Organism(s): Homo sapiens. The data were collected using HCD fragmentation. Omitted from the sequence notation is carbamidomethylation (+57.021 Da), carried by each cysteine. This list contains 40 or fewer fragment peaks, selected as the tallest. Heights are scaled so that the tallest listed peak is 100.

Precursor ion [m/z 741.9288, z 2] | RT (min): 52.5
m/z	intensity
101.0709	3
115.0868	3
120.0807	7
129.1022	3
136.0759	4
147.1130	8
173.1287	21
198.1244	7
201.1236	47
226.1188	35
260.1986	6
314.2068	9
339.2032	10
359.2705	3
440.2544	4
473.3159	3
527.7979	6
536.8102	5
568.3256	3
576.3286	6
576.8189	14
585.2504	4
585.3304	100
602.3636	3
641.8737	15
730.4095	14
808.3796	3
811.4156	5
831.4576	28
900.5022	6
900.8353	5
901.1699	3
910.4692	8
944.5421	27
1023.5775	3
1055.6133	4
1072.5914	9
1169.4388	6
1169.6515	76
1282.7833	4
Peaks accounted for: 147.1130 y1 +K; 260.1986 y2 +L; 359.2705 y3 +V; 730.4095 y7; 831.4576 y8 +T; 944.5421 y9 +L; 1072.5914 y10 +Q; 536.8102 y10++; 1169.6515 y11 +P; 585.3304 y11++; 641.8737 y12++ +L; 201.1236 b2 +SL; 314.2068 b3 +L; 129.1022 y1-H2O; 527.7979 y10-H2O++; 576.3286 y11-H2O++; 576.8189 y11-NH3++; 173.1287 a2; 198.1244 int PQ-CO; 226.1188 int PQ; 339.2032 int LPQ; 440.2544 int PQLT; 101.0709 imm(Q)
Possible sequences:
#1 SLLPQLTGAENVLK: 99%
Mods: none
Molecular formula: C66H115N17O21
Monoisotopic mass: 1481.8453 Da
Source protein: Nck-associated protein 1-like (NCKAP1L, P55160)
Position in protein: 893-906
Species: Homo sapiens
Order not shown by the fragments: S1-L2, G8-N11